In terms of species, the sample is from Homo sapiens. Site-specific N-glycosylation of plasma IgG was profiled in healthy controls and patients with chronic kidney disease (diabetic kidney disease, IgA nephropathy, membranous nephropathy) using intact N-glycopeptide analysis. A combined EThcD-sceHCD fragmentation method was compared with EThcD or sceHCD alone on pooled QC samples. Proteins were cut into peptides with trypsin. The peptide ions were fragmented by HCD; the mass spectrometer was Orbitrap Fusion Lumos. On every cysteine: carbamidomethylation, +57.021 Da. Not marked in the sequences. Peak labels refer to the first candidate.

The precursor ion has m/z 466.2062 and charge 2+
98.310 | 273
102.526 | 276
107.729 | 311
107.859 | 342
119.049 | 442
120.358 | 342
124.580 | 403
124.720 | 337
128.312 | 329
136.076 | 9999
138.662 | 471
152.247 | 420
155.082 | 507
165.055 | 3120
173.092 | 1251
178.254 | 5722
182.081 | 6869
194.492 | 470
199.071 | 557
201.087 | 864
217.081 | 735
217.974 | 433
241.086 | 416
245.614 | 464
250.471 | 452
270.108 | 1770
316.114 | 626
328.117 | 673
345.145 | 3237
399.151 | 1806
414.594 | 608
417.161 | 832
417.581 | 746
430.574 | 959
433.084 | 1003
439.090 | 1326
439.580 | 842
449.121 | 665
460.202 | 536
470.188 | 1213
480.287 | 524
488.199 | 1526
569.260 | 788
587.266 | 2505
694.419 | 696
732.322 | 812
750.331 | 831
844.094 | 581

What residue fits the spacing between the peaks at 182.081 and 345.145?
Observed difference: 163.064. Matching residue: tyrosine (Y). Residue mass: 163.063.

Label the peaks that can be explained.
182.081 y1+, 345.145 y2+, 201.087 b2+, 316.114 b3+, 417.161 b4+, 488.199 b5+, 587.266 b6+, 750.331 b7+, 399.151 b4-H2O+, 470.188 b5-H2O+, 569.260 b6-H2O+, 732.322 b7-H2O+, 173.092 a2+, 460.202 a5+, 199.071 internal DT-H2O, 217.081 internal DT, 136.076 immonium Y

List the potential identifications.
- AEDTAVYY, almost certain, 99%